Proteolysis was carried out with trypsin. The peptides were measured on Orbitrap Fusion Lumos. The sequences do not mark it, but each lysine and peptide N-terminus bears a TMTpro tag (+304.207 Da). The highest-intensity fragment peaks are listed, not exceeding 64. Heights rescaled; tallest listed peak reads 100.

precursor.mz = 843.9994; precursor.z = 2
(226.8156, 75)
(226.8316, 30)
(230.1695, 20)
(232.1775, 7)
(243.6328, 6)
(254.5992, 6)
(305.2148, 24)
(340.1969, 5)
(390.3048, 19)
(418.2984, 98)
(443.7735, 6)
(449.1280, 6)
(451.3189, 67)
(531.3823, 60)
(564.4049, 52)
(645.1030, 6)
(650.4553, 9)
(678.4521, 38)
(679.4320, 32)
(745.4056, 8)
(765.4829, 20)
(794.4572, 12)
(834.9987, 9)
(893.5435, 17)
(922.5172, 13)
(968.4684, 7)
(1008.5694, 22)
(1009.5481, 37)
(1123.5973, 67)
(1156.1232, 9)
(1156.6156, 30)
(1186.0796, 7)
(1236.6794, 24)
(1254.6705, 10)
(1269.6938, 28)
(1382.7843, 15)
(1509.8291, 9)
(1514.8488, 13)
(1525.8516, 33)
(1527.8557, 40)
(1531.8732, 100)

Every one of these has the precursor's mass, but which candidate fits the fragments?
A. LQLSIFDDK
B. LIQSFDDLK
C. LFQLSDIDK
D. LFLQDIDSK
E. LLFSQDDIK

E, i.e. LLFSQDDIK. Matched b and y ions per candidate: 4 for A, 12 for B, 8 for C, 6 for D and 16 for E.

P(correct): 0.99
Peak labels: 305.2148 whole tag, 390.3048 a1, 418.2984 b1, 451.3189 y1, 531.3823 b2, 564.4049 y2, 650.4553 a3, 678.4521 b3, 679.4320 y3, 765.4829 b4, 794.4572 y4, 834.9987 parent-H2O++, 893.5435 b5, 922.5172 y5, 1008.5694 b6, 1009.5481 y6, 1123.5973 b7, 1156.6156 y7, 1236.6794 b8, 1269.6938 y8